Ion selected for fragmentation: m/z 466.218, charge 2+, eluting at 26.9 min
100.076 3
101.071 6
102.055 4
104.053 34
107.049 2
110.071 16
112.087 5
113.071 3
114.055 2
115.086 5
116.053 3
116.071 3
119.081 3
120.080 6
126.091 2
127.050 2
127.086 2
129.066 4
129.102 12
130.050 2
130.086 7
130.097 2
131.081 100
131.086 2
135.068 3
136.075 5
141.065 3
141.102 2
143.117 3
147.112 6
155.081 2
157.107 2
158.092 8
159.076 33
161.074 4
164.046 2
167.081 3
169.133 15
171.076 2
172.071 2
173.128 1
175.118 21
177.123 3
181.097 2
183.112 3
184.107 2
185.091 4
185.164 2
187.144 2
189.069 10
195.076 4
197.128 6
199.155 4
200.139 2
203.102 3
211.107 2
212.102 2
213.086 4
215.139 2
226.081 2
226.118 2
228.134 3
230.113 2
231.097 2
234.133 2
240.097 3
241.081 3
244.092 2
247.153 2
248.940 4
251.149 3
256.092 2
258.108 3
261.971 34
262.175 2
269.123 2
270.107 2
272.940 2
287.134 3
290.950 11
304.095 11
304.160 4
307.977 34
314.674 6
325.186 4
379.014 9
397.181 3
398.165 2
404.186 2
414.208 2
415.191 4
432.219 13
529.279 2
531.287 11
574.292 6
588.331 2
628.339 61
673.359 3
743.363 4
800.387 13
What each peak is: 175.118 [y1 +R], 304.160 [y2 +E], 432.219 [y3 +Q], 531.287 [y4 +V], 628.339 [y5 +P], 314.674 [y5++], 743.363 [y6 +D], 800.387 [y7 +G], 189.069 [b2 +MG], 304.095 [b3 +D], 157.107 [y1-H2O], 158.092 [y1-NH3], 287.134 [y2-NH3], 414.208 [y3-H2O], 415.191 [y3-NH3], 161.074 [a2], 270.107 [int(GDP)], 325.186 [int(PVQ)], 101.071 [imm(Q)], 102.055 [imm(E)], 104.053 [imm(M)], 112.087 [imm(R-NH3)]
Call: MGDPVQER [99%]
PTMs: none; Formula: C37H62N12O14S; Matched intensity: 34%; Bond coverage: 7 of 7; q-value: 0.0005; From protein: BMA-HSP-110 (bma-hsp-110, A0A0K0IYH1); Neutral mass: 930.421 Da; Order not fixed by the main ion series: none

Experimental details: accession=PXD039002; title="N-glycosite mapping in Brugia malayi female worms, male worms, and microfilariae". In terms of species, the sample is from Brugia malayi. The sample: material: microfilariae; time: microfilariae; treatment: PNGase F deglycosylation in 18O water; extract: total tryptic peptides (no enrichment). Digestion enzyme: trypsin. The instrument in this experiment was Q Exactive; ions were fragmented by HCD.